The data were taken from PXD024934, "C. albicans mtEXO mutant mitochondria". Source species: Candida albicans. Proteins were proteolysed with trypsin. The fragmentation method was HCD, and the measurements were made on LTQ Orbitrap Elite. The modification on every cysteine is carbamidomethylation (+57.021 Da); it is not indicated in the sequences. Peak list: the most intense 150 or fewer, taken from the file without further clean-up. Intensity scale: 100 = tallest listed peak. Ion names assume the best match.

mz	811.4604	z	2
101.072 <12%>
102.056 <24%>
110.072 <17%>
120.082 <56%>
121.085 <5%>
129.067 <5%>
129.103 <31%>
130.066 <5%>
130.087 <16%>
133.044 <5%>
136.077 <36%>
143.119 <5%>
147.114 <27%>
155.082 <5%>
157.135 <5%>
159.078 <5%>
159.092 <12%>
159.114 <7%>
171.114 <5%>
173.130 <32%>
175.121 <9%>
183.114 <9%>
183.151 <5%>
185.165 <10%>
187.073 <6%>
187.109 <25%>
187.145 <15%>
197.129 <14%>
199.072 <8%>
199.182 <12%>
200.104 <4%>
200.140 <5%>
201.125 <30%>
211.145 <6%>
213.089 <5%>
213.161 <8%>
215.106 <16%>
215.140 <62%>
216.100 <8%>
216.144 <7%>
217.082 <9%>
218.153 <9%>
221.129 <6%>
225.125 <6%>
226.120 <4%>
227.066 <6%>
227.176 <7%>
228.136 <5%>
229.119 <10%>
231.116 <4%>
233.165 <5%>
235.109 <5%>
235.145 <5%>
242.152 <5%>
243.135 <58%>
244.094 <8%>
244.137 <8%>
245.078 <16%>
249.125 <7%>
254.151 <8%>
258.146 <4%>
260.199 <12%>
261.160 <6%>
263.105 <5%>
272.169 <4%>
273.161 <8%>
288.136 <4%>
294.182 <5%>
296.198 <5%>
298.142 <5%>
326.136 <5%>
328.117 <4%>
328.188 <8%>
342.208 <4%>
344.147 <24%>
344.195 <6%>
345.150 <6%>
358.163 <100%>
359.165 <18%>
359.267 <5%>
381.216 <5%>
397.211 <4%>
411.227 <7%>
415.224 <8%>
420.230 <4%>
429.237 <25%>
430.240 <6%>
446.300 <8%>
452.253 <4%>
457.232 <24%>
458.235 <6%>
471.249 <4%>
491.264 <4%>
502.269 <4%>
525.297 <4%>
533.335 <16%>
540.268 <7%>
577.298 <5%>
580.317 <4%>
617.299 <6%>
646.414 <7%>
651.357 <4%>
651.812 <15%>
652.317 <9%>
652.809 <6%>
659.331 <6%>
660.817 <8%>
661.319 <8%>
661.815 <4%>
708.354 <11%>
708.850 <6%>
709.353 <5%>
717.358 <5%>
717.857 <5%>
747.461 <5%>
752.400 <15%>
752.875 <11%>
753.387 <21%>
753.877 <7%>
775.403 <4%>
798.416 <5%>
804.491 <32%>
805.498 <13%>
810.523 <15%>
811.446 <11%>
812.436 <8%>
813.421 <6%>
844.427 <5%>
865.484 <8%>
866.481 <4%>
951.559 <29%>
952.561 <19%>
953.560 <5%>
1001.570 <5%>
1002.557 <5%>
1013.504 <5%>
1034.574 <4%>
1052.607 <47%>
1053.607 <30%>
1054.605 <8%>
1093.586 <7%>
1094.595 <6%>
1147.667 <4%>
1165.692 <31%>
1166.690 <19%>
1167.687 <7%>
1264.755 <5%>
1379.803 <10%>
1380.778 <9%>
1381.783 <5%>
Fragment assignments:
b3	358.163
a2	215.140
b2	243.135
Imm-F	120.082
y10	1052.607
internal LS-CO	173.130
y8	804.491
y1-H2O	129.103
y11	1165.692
y10 13C	1053.607
internal LS	201.125
y9	951.559
y1	147.114
internal SV	187.109
a4	429.237
Imm-E	102.056
b4	457.232
internal EDV	344.147
y9 13C	952.561
y11 13C	1166.690
b3 13C	359.165
y5	533.335
internal ED	245.078
internal DV	215.106
y1-NH3	130.087
y8 13C	805.498
y2	260.199
internal VL-CO	185.165
y13	1379.803
internal LS-H2O	183.114
internal ED-CO	217.082
internal DVL	328.188
y10 13C2	1054.605
y4	446.300
internal VL	213.161
b2 13C	244.137
internal TF	249.125
y11 13C2	1167.687
a2 13C	216.144
y6	646.414
internal SV-CO	159.114
a4 13C	430.240
internal EDV 13C	345.150
b4 13C	458.235
internal TF-CO	221.129
b2-H2O	225.125
internal ED-H2O	227.066
internal EDV-H2O	326.136
y7	747.461
y12	1264.755
y3	359.267
y9 13C2	953.560
Imm-F 13C	121.085
internal GT	159.078
internal TF-H2O	231.116
y11-H2O	1147.667
Peptide matches:
* IEDVLTFGTLSSVLK (prob. 0.99)
Mods: none
Theoretical neutral mass: 1620.8974 Da
Mass error: +5.4 ppm
Matched intensity: 61%
Bonds covered: 13 of 14
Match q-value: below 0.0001
Taxon: Candida albicans
Measured neutral mass: 1620.906 Da